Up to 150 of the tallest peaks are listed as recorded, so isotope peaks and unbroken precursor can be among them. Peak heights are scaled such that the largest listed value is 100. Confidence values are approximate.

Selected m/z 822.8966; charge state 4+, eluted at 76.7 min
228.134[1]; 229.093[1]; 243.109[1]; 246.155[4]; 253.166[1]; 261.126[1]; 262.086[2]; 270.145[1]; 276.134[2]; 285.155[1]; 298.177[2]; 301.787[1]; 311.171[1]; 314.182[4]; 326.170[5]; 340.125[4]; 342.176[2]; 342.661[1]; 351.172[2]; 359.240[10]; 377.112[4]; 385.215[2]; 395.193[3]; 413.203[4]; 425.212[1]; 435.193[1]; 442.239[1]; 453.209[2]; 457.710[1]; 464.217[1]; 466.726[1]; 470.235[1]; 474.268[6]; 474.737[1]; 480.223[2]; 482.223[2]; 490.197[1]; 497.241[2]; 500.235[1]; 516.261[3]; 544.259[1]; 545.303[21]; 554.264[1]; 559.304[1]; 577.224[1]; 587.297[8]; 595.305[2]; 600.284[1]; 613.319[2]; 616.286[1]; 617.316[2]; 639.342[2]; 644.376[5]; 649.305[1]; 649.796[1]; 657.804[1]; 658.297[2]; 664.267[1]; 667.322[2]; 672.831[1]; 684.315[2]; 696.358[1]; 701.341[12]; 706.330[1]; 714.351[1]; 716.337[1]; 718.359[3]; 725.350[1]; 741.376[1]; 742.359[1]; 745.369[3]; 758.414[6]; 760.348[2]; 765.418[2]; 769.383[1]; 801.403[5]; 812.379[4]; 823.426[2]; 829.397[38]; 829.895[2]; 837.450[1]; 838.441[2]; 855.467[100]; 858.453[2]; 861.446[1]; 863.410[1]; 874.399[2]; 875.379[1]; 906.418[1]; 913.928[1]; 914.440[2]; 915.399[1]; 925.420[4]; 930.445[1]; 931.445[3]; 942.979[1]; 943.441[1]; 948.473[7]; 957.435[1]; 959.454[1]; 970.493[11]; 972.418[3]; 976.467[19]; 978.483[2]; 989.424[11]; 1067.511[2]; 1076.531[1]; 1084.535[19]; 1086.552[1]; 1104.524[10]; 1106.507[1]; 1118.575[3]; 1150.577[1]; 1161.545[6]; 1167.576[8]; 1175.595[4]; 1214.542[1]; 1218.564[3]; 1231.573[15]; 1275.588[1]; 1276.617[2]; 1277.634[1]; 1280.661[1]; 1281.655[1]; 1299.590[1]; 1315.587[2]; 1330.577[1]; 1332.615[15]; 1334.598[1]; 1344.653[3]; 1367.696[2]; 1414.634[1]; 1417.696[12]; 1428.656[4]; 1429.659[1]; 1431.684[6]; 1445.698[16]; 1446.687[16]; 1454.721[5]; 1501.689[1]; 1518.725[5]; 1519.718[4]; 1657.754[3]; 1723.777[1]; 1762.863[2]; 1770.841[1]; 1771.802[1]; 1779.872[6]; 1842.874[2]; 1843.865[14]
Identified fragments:
ion	m/z
int GGL	228.134
int GGGG	229.093
int NQ	243.109
y(2)	246.155
b(2)-17	253.166
int LM[Oxidation]	261.126
int M[Oxidation]N	262.086
int QF	276.134
int NVA	285.155
int PNV	311.171
int LPD	326.170
b(6)-17(2+)	342.661
b(6)(2+)	351.172
y(3)	359.240
int M[Oxidation]ND	377.112
b(3)	385.215
int PDIS	413.203
int SSLM[Oxidation]	435.193
y(4)	474.268
b(8)-17(2+)	480.223
int LM[Oxidation]ND	490.197
int PDISS	500.235
b(4)	516.261
b(9)-17(2+)	544.259
y(5)	545.303
a(5)	559.304
b(5)	587.297
int PDISSL	613.319
y(11)(2+)	616.286
y(6)	644.376
b(13)-18(2+)	657.804
b(13)-17(2+)	658.297
y(12)(2+)	672.831
b(6)-17	684.315
b(6)	701.341
b(14)-18(2+)	714.351
y(7)	758.414
a(7)	801.403
b(7)-17	812.379
b(7)	829.397
y(8)-18	837.450
y(8)-17	838.441
y(8)	855.467
y(17)-17(2+)	913.928
a(8)	948.473
y(9)	970.493
b(8)	976.467
y(10)-17	1067.511
a(9)	1076.531
y(10)	1084.535
b(9)	1104.524
b(10)	1161.545
y(11)-64	1167.576
y(11)-17	1214.542
b(11)	1218.564
y(11)	1231.573
b(12)	1275.588
y(12)-64	1280.661
y(12)-64 M+1	1281.655
b(13)-17	1315.587
b(13)	1332.615
y(12)	1344.653
y(13)-64	1367.696
a(14)	1417.696
b(14)-17	1428.656
b(14)-17 M+1	1429.659
y(13)	1431.684
b(14)	1445.698
y(14)-64	1454.721
y(14)-17	1501.689
y(14)	1518.725
y(14) M+1	1519.718
b(17)	1770.841
y(17)	1843.865
Call: LRDMANQFQGGGGLPDISSLM[Oxidation]NDPNVADLAR [high]
PTMs: oxidation on M21; Molecular formula: C137H222N42O48S2; Mass error: -2.7 ppm; Backbone bonds with an ion: 25 of 30; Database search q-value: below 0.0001; Taxon: Sordaria macrospora; Precursor neutral mass: 3287.557 Da; Order not fixed by the main ion series: L1-D3, P15-I17, A30-R31

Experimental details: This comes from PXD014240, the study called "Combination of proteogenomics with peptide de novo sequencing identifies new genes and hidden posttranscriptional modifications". The sample derives from Sordaria macrospora. The sample: strain: R19027 (wild type); genotype: wild type; genome: PRJNA391581; material: mycelium; time: 7 days; medium: BMM liquid medium; method: trypsin digestion, pH 8. Digestion: trypsin.